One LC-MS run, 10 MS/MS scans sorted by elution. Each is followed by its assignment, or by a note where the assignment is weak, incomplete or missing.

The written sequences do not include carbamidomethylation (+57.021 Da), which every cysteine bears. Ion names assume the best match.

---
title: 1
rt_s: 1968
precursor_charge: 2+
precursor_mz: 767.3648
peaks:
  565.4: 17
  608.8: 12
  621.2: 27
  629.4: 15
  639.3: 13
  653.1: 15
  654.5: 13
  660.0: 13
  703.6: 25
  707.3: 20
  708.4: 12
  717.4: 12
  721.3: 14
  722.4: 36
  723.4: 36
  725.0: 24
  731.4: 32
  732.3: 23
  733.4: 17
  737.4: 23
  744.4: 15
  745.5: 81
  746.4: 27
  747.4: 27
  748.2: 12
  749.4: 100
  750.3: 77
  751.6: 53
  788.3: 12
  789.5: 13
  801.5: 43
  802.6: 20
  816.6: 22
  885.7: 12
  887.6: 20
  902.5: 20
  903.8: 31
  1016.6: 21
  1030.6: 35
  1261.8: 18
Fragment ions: none made
Suggested sequence: unidentified

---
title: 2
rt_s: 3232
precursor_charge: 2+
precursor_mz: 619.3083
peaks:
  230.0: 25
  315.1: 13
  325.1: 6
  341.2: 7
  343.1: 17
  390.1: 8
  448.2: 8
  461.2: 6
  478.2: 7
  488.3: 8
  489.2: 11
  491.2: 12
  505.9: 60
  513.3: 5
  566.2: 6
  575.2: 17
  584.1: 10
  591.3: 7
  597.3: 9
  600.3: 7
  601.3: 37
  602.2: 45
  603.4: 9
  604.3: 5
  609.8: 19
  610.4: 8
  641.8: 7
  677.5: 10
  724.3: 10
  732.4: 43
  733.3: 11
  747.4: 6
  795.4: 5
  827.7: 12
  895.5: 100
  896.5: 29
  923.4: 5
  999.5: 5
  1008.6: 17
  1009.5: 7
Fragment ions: y4 390.1 | y5 +T 491.2 | y7 +IQ 732.4 | y8 +Y 895.5 | y8++ 448.2 | y9 +I 1008.6 | b2 +NN(+0.98) 230.0 | b3 +I 343.1 | b6 +YIQ 747.4 | b3-H2O 325.1 | b4-H2O 488.3 | b4-NH3 489.2 | b5-H2O 601.3 | a4 478.2 | a5 591.3 | a3 or y3-H2O 315.1 | b5-NH3 or y6-NH3 602.2 | parent-H2O++ 610.4 | y7 13C 733.3 | y8 13C 896.5 | y9 13C 1009.5
Suggested sequence: NN(+0.98)IYIQTGEGK (prob. 0.70); or N(+0.98)NIYIQTGEGK (prob. 0.30)
Organism: Myxococcus xanthus

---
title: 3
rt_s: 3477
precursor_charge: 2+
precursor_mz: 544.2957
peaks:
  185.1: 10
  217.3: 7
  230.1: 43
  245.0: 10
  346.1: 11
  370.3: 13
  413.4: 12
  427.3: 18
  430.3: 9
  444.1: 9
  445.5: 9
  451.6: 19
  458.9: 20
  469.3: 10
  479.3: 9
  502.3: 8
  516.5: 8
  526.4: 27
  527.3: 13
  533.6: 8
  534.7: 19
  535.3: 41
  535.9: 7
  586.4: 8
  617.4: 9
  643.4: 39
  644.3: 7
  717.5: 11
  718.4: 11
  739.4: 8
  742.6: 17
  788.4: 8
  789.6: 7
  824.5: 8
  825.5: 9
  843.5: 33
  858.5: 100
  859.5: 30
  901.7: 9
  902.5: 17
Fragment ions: y2 +PN 230.1 | y5 +DKI 586.4 | y6 +G 643.4 | y7 +V 742.6 | y8 +T 843.5 | b2 +ML 245.0 | b3 +T 346.1 | b4 +V 445.5 | b5 +G 502.3 | b6 +D 617.4 | b8 +KI 858.5 | y8-H2O 825.5 | b4-H2O 427.3 | a2 217.3 | parent-H2O++ 535.3 | y6 13C 644.3 | b8 13C 859.5
Suggested sequence: MLTVGDKIPN (prob. 0.99)
Mods: none
Calculated monoisotopic mass: 1086.5743 Da
Precursor mass error: +2.3 ppm
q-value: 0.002
Organism: Myxococcus xanthus

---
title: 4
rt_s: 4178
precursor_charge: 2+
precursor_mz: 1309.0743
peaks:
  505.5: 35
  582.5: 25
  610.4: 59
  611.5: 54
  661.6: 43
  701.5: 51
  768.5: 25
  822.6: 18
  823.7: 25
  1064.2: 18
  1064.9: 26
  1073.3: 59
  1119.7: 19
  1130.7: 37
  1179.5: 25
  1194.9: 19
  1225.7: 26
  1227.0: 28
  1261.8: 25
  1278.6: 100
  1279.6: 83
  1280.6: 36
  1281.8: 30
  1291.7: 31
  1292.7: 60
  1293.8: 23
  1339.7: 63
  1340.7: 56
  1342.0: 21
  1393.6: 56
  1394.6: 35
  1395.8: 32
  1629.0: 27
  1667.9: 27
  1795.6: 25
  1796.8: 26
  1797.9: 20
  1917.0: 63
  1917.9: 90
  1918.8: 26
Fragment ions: y4 505.5 | y6 +PV 701.5 | y11 1278.6 | y12 +D 1393.6 | y15 +ECI 1795.6 | y18++ +HPD 1073.3 | y20++ +VI 1179.5 | b5 610.4 | b7 +PD 822.6 | b11 1339.7 | y18-H2O++ 1064.2 | a5 582.5 | y11 13C 1279.6 | b11 13C 1340.7 | y12 13C 1394.6 | y15 13C 1796.8
Suggested sequence: FLVIHPDECIDCGACEPVCPTK (prob. 0.90)
Mods: only the fixed ones
Calculated monoisotopic mass: 2616.1481 Da
Precursor mass error: -5.4 ppm
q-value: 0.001
Organism: Myxococcus xanthus

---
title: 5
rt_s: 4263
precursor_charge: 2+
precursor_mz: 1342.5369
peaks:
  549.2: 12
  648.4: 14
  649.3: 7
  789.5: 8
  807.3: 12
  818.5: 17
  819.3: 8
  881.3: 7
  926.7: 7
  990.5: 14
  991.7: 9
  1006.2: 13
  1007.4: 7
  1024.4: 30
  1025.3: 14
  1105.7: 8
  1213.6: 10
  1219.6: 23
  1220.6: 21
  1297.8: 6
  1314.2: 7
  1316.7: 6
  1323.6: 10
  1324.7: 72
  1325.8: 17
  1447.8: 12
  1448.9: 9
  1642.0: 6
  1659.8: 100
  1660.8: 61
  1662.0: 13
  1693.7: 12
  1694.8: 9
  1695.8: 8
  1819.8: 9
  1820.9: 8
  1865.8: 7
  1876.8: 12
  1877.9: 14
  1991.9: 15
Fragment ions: y5 549.2 | y6 +V 648.4 | y8 +GI 818.5 | y10 +GD 990.5 | y11 +D 1105.7 | y12 +N 1219.6 | y14 +LD 1447.8 | y16 +PD 1659.8 | y17 +C 1819.8 | y18 +G 1876.8 | y19 +D 1991.9 | b7 807.3 | b9 +GC 1024.4 | b15 1693.7 | b17 +GD 1865.8 | y13-H2O 1316.7 | b7-H2O 789.5 | y6 13C 649.3 | y8 13C 819.3 | y10 13C 991.7 | b9 13C 1025.3 | y12 13C 1220.6 | y14 13C 1448.9 | y16 13C 1660.8 | b15 13C 1694.8 | y17 13C 1820.9 | y18 13C 1877.9
Suggested sequence: DGFQDEDGCPDLDNDGDGIVDTADK isolated at M+1 (prob. 0.90)
Mods: only the fixed ones
Calculated monoisotopic mass: 2682.0511 Da
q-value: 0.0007
Organism: Myxococcus xanthus

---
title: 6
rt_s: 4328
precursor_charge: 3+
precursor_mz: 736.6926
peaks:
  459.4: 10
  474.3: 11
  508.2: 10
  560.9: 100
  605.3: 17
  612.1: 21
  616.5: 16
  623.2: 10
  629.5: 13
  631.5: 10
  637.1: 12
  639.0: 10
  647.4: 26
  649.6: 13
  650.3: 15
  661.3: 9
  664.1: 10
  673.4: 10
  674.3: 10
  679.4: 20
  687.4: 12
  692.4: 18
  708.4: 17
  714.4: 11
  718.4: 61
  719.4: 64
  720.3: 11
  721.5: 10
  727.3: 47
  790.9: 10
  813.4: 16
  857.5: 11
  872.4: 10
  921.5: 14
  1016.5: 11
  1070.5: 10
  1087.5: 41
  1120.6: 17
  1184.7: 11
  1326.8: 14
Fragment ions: y4 474.3 | y7 +PNQ 813.4 | y10 +PPL 1120.6 | y10++ 560.9 | y14++ 790.9 | y15++ +Y 872.4 | b8 1016.5 | b9 +A 1087.5 | b10 +P 1184.7 | b9-NH3 1070.5
Suggested sequence: NYSVYPEYAPPLPNQTEPK isolated at M+1 (prob. 0.90)
Mods: none
Calculated monoisotopic mass: 2206.0582 Da
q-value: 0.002
Organism: Myxococcus xanthus

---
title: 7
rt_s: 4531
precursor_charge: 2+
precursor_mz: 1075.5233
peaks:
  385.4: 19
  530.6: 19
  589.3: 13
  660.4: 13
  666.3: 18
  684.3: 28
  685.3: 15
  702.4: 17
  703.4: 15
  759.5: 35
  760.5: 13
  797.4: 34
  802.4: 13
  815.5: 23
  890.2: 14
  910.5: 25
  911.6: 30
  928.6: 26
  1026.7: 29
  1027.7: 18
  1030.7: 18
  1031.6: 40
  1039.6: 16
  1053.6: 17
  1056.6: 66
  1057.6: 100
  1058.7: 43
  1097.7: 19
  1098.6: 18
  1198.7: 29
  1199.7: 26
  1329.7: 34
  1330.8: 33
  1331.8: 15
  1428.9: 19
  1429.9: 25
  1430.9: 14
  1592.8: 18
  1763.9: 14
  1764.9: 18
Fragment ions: y3 +PLR 385.4 | y8 911.6 | y9 +D 1026.7 | y10 +A 1097.7 | y11 +T 1198.7 | y12 +M 1329.7 | y13 +V 1428.9 | b17 1764.9 | b8-H2O 802.4 | y9 13C 1027.7 | y11 13C 1199.7 | y12 13C 1330.8
Suggested sequence: N(+0.98)GGSQLYVMTADGNNQLPLR isolated at M+1 (prob. 0.35); or NGGSQLYVMTADGNN(+0.98)QLPLR isolated at M+1 (prob. 0.25); or NGGSQLYVMTADGN(+0.98)NQLPLR isolated at M+1 (prob. 0.15); or NGGSQLYVMTADGNNQLPLR isolated at M+2 (prob. 0.05)

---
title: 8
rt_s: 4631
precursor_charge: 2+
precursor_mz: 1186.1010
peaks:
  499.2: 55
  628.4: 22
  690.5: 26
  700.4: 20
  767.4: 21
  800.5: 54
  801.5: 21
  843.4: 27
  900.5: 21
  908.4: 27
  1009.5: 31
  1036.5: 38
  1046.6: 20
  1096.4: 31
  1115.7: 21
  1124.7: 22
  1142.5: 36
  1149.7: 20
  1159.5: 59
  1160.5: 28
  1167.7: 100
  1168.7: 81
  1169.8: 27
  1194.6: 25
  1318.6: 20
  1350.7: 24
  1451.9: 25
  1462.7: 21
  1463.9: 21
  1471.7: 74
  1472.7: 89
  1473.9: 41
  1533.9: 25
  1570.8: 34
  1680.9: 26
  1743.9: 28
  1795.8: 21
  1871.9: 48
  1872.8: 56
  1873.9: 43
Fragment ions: y5 499.2 | y6 +E 628.4 | y8 +TA 800.5 | y10 +FV 1046.6 | y13 +QQC 1462.7 | y14 +A 1533.9 | y14++ 767.4 | y15 +F 1680.9 | y16 +D 1795.8 | b6 690.5 | b8 +FA 908.4 | b9 +Q 1036.5 | b12 +QCF 1471.7 | b13 +V 1570.8 | b16 +TAE 1871.9 | y8 13C 801.5 | b16 13C 1872.8
Suggested sequence: FLADKDFAQQCFVTAEPIAAK isolated at M+1 (prob. 0.99)
Mods: only the fixed ones
Calculated monoisotopic mass: 2369.1726 Da
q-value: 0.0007
Organism: Myxococcus xanthus

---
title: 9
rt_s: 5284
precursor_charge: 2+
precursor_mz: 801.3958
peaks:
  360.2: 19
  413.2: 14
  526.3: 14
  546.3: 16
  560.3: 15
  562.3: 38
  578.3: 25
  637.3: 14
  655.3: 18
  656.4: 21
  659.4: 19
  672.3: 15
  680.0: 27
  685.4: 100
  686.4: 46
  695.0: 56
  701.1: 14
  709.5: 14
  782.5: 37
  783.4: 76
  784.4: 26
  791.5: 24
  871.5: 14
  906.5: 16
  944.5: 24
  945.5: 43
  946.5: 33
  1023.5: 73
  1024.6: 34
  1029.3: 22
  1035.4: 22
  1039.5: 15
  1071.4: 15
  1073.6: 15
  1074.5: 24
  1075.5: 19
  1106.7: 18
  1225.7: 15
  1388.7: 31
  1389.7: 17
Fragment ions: y9 1023.5 | y11 +SD 1225.7 | y12 +Y 1388.7 | y12++ 695.0 | b5 578.3 | b5-H2O 560.3 | y9 13C 1024.6 | y12 13C 1389.7
Suggested sequence: VIYSDPAFGEFLDK isolated at M+1 (prob. 0.40)

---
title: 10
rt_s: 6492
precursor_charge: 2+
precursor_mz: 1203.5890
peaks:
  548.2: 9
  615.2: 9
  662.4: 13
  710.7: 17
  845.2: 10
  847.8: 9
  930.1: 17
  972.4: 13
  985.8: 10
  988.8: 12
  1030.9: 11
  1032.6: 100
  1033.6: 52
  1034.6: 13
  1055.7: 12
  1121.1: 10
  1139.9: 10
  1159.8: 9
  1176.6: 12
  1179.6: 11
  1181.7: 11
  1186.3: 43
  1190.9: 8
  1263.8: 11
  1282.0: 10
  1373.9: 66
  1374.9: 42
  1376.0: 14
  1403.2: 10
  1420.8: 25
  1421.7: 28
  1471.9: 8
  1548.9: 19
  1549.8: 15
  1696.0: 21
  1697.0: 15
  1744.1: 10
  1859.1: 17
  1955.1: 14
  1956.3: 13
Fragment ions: y6 710.7 | y8 +QF 985.8 | y12 1373.9 | y16 1744.1 | y18 +PN 1955.1 | b5 662.4 | b9 1032.6 | b11 +GT 1190.9 | b13 +TE 1420.8 | b14 +Q 1548.9 | b15 +F 1696.0 | b16 +Y 1859.1 | y13-NH3 1471.9 | a12 1263.8 | b9 13C 1033.6 | y12 13C 1374.9 | b13 13C 1421.7 | b14 13C 1549.8 | b15 13C 1697.0
Suggested sequence: FFRPNPTGDGTTEQFYTVSIK isolated at M+1 (prob. 0.90)
Mods: none
Calculated monoisotopic mass: 2404.1699 Da
Organism: Myxococcus xanthus

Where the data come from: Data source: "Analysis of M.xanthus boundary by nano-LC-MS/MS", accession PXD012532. Source organism: Myxococcus xanthus DK 1622. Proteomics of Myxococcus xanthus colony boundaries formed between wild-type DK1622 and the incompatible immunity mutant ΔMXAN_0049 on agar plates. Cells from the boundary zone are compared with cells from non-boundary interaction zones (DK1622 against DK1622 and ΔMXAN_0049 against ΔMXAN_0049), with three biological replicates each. Recorded for this sample: strain: DK1622; material: colony cells from interaction zone; medium: CTT agar (1.5%); pairing: wild type with wild type (non-boundary); genotype: wild type. Digest: trypsin. Measured on LTQ Orbitrap Velos (CID). Expect fragment mass errors of up to 0.5 m/z.